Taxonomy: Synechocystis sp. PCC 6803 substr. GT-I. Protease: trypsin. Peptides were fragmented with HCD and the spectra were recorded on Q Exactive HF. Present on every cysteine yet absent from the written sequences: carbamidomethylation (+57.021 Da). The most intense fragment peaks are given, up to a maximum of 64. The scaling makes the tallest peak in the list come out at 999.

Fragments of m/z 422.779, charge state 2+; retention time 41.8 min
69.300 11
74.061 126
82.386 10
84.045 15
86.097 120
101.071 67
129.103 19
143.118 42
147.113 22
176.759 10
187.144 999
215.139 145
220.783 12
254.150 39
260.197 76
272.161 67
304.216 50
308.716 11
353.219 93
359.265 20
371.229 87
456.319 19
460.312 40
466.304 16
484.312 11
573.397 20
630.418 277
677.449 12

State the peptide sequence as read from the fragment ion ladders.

For the precursor at m/z 422.779 in charge state 2+, the neutral mass is 843.543 Da.

y series (read from the C-terminus; start 19.018, water plus a proton):
y1 147.113: +128.095 = K
y2 260.197: +113.084 = L/I
y3 359.265: +99.068 = V
y4 460.312: +101.047 = T
y5 573.397: +113.085 = L/I
y6 630.418: +57.021 = G
Final y -> MH+: 214.13 = possibly L/I + T (order not shown)

b series | from N-terminus | start H+ (1.007):
b2 215.139: +214.132 = possibly L/I + T (order not shown)
b3 272.161: +57.022 = G

Partial sequence: {214.132}GLTVLK. L = Leu or Ile.

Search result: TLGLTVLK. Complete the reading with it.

214.132 Da is TL, whose residues add up to 214.132.
The whole peptide comes to 843.543 Da, against 843.543 measured.

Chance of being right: 99%
Interpreted peaks:
- a1, 74.061
- L/I immonium, 86.097
- y1-H2O, 129.103
- y1, 147.113
- a2, 187.144
- b2, 215.139
- b3-H2O, 254.150
- y2, 260.197
- b3, 272.161
- y3, 359.265
- internal GLTV, 371.229
- y4, 460.312
- y5, 573.397
- y6, 630.418